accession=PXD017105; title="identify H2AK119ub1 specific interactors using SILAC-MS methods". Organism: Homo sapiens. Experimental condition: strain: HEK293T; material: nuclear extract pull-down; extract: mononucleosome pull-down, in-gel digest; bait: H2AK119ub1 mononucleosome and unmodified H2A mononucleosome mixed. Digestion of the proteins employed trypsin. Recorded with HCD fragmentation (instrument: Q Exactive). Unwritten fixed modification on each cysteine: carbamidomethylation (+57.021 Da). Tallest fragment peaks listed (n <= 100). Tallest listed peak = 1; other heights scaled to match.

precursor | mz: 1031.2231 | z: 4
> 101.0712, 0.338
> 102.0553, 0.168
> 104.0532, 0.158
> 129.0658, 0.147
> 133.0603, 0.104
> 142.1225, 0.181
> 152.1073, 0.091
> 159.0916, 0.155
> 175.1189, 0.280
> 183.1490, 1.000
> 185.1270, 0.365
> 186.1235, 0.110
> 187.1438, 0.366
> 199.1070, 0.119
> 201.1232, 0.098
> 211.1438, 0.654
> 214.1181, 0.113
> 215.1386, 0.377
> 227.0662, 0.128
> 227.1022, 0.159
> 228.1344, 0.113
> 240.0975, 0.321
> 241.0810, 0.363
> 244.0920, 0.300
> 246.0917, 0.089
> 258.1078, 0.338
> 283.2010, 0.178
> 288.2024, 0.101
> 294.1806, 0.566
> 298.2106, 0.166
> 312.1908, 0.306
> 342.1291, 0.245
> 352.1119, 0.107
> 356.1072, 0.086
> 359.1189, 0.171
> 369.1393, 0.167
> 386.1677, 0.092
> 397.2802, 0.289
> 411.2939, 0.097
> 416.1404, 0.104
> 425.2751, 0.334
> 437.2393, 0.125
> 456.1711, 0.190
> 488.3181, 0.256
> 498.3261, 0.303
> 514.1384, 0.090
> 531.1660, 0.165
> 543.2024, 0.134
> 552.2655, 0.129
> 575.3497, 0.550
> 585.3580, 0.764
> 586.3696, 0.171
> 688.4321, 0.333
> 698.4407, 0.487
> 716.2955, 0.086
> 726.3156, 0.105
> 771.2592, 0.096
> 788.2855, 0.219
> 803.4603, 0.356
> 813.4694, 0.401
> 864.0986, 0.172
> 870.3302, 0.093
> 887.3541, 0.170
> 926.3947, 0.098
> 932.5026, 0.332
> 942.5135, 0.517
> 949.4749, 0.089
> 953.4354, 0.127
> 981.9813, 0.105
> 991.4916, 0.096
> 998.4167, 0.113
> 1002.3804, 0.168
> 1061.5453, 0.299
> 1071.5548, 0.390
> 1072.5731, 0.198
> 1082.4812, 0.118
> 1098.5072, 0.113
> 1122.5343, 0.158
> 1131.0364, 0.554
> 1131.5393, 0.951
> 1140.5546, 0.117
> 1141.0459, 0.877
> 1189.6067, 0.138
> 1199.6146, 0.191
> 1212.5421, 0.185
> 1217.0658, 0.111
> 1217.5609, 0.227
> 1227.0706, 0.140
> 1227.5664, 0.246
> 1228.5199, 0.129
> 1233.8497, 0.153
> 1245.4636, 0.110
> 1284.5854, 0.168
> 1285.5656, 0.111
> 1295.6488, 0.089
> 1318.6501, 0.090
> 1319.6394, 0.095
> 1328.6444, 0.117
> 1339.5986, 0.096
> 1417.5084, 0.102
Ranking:
1. LTPLPEDNSMNVDQDGDPSDR(+10.01)MEVQEQEEDISSLIR(+10.01) | high
PTMs: a heavy SILAC label on R21 and a heavy SILAC label on R36; Elemental formula: C155[13C]12H269N39[15N]8O69S2; Calculated monoisotopic mass: 4120.8592 Da; Precursor error: +1.0 ppm; Bond coverage: 19 of 35; Protein: DNA-dependent protein kinase catalytic subunit (PRKDC, P78527); Neutral mass: 4120.863 Da
Fragment matches: 1141.0459 = y19^2; 585.3580 = y5; 294.1806 = b3-18; 942.5135 = y8; 698.4407 = y6; 813.4694 = y7; 1071.5548 = y9; 215.1386 = b2; 187.1438 = a2; 185.1270 = y1; 101.0712 = imm Q; 425.2751 = b4; 312.1908 = b3; 498.3261 = y4; 397.2802 = a4; 1227.5664 = y21^2 M+1; 342.1291 = int. PED; 1199.6146 = y10; 456.1711 = int. PEDN; 359.1189 = int. EDN; 102.0553 = imm E; 1284.5854 = y22^2; 298.2106 = y2; 104.0532 = imm M; 1227.0706 = y21^2; 543.2024 = int. PEDNS; 552.2655 = int. PLPED; 437.2393 = int. PLPE; 1328.6444 = y11; 1098.5072 = b10; 416.1404 = int. DQDG; 411.2939 = y3; 1339.5986 = y23-18^2; 991.4916 = y16^2; 386.1677 = int. QEQ